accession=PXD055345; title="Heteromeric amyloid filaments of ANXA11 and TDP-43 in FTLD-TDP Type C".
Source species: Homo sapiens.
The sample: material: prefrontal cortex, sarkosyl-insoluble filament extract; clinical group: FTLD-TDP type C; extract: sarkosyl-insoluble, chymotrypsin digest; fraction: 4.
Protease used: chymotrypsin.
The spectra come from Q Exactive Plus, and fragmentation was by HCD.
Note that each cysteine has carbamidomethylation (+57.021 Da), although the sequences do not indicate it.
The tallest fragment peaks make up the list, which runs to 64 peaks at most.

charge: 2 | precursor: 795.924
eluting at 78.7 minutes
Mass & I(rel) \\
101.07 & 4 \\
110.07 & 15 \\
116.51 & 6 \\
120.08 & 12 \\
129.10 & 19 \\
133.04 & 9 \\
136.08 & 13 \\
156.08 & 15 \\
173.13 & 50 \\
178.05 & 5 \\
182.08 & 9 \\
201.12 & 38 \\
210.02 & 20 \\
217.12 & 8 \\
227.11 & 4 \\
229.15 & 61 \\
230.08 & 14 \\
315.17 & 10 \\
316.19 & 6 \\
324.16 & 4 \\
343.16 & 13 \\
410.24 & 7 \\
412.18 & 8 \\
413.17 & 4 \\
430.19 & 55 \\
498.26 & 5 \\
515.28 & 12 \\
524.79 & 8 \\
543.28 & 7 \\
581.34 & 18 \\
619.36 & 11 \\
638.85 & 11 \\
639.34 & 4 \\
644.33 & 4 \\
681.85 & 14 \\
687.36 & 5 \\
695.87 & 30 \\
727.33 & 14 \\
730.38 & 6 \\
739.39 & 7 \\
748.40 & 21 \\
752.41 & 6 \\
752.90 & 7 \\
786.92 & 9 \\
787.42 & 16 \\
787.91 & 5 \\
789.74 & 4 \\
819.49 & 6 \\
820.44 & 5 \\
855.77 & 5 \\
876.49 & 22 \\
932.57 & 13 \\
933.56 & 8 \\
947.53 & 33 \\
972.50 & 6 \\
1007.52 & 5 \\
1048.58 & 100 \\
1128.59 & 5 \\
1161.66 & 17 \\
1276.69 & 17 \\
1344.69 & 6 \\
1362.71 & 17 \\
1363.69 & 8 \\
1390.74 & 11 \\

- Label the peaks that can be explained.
  229.15 y2
316.19 y3
619.36 y5
748.40 y6
876.49 y7
947.53 y8
1048.58 y9
524.79 y9²⁺
1161.66 y10
581.34 y10²⁺
1276.69 y11
638.85 y11²⁺
1390.74 y12
695.87 y12²⁺
752.41 y13²⁺
201.12 b2
315.17 b3
430.19 b4
543.28 b5
644.33 b6
972.50 b9
1362.71 b12
681.85 b12²⁺
730.38 b13²⁺
687.36 y12-NH3²⁺
412.18 b4-H2O
413.17 b4-NH3
1344.69 b12-H2O
173.13 a2
515.28 a5
786.92 prec-H2O²⁺
787.42 prec-NH3²⁺
230.08 int(ND)
343.16 int(LND)
120.08 Imm-F

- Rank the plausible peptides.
  SLNDITAKERFSPL
Match probability: 0.99

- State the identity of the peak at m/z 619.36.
  The peak at m/z 619.36 belongs to y5, i.e. the last 5 residues (RFSPL), charge 1+.

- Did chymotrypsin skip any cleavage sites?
  The sequence shows 2: after L2 and F11.

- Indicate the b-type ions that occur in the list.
  b2, b3, b4, b5, b6, b9, b12 and b13.